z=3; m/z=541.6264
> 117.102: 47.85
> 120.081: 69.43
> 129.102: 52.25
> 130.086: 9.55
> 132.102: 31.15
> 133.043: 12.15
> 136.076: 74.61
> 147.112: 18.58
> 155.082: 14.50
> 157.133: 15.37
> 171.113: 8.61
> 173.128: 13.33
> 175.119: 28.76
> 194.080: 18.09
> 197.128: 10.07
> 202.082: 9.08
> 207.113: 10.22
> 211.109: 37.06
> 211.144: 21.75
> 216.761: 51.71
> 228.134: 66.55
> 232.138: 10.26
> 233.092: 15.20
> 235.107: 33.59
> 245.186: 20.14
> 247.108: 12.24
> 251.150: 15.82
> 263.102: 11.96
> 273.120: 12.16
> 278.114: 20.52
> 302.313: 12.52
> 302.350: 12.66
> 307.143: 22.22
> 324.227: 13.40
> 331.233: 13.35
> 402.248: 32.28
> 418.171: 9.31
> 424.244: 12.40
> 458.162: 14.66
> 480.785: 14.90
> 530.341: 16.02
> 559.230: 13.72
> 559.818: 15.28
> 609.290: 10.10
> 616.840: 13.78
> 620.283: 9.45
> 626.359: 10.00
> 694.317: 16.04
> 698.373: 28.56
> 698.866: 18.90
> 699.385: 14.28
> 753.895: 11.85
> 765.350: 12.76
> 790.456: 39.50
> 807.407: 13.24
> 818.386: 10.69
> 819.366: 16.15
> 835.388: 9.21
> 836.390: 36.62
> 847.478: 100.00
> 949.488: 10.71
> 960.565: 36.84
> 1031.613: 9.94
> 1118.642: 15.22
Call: VQYNSALGPYKGGLR, probability 0.99
Theoretical neutral mass: 1621.8576 Da
Mass error: -0.2 ppm
Explained intensity: 39%
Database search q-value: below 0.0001
Observed mass: 1621.857 Da
Residues whose order the peaks leave open: V1-Q2, S5-A6, P9-Y10, G12-L14
Labelled peaks: 175.119 = y1, 402.248 = y4, 530.341 = y5, 790.456 = y7, 847.478 = y8, 424.244 = y8^2, 960.565 = y9, 480.785 = y9^2, 1118.642 = y11, 559.818 = y11^2, 616.840 = y12^2, 698.373 = y13^2, 228.134 = b2, 753.895 = y14-17^2, 211.109 = b2-17, 273.120 = internal-NSA, 136.076 = Y immonium

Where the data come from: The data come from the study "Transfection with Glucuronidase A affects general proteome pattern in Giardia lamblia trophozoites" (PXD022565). Sample source (organism): Giardia duodenalis assemblage B. Conditions of this sample: strain: WBC6; material: trophozoites; genotype: wild type (untransfected); medium: modified TYI-S-33. Enzymatic digestion was performed using trypsin. Fragmentation was carried out by HCD, with Q Exactive HF as the instrument.